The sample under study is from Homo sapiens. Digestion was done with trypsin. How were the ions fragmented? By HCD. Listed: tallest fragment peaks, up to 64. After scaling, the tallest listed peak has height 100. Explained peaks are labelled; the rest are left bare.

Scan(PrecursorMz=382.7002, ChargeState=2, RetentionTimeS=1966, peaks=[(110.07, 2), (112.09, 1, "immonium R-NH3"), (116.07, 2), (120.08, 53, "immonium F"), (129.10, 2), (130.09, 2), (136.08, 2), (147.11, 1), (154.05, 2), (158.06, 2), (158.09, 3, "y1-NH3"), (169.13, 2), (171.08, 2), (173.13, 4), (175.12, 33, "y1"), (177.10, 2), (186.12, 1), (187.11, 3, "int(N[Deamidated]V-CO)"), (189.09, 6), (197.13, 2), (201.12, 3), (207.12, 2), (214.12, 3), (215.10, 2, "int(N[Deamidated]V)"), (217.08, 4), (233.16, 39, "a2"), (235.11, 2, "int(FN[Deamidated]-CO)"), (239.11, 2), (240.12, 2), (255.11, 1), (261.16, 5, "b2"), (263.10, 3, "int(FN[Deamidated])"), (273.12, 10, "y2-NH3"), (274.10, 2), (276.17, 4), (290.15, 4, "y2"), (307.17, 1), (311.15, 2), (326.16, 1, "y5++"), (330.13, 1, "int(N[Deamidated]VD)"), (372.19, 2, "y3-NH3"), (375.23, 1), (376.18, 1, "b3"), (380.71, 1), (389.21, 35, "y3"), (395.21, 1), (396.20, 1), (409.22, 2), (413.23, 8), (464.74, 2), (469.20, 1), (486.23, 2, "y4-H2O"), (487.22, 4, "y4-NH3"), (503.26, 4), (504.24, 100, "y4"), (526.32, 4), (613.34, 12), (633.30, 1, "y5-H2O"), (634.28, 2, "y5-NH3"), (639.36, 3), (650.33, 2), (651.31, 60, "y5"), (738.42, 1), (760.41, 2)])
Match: LFN[Deamidated]VDR
P(correct): 99%
Modified residues: deamidation on N3; Theoretical neutral mass: 763.3865 Da; Precursor mass error: -0.8 ppm; Share of listed intensity explained: 78%; Protein match: Proteasome subunit alpha type-3 (PSMA3, P25788); Organism: Homo sapiens; Precursor neutral mass: 763.386 Da; Order taken from the database: none